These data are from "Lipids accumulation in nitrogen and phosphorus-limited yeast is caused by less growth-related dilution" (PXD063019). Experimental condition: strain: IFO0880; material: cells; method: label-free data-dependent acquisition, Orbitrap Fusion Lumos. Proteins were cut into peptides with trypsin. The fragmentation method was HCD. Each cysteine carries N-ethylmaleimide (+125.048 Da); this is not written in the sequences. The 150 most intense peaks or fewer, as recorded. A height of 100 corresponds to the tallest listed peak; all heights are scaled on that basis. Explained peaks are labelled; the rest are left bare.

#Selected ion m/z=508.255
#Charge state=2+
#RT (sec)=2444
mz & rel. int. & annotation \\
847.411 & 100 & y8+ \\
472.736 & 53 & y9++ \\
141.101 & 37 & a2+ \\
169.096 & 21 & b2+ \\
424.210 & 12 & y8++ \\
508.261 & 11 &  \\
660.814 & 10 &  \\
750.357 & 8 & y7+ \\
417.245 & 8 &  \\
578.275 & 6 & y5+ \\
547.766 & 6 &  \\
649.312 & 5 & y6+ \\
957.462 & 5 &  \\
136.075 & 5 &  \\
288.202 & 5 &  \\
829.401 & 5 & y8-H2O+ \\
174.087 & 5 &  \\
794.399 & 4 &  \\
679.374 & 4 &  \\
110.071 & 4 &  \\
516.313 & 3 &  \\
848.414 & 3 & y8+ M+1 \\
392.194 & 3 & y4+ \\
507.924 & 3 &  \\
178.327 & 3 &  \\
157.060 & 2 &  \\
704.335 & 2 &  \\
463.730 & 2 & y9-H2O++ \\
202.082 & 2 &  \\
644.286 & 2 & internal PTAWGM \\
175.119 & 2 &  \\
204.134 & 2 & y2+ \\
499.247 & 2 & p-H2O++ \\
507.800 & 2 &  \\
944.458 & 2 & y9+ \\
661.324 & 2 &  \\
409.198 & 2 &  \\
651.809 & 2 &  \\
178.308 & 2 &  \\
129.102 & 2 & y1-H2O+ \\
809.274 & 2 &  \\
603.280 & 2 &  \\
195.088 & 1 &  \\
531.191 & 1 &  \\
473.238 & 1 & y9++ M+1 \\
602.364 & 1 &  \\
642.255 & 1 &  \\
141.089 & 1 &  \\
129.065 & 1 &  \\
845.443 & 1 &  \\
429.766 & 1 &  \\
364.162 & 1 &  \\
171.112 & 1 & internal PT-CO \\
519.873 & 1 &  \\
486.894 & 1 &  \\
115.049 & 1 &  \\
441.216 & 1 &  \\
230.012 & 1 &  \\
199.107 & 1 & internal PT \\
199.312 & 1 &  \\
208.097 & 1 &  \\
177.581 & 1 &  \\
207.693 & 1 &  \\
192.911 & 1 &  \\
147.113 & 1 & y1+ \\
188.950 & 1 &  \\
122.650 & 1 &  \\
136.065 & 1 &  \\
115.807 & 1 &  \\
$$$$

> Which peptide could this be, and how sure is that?
APPTAWGMGK (0.99)

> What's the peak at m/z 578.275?
The ion y5+ accounts for m/z 578.275: the last 5 residues (WGMGK), charge 1+.

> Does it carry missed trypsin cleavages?
No missed cleavages.

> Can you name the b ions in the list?
b2.

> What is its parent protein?
Small ribosomal subunit protein mS23 (RHTO0S_14e00914g, A0A061BB94, Rhodotorula toruloides), residues 109 to 118 (shared; other genes: 1).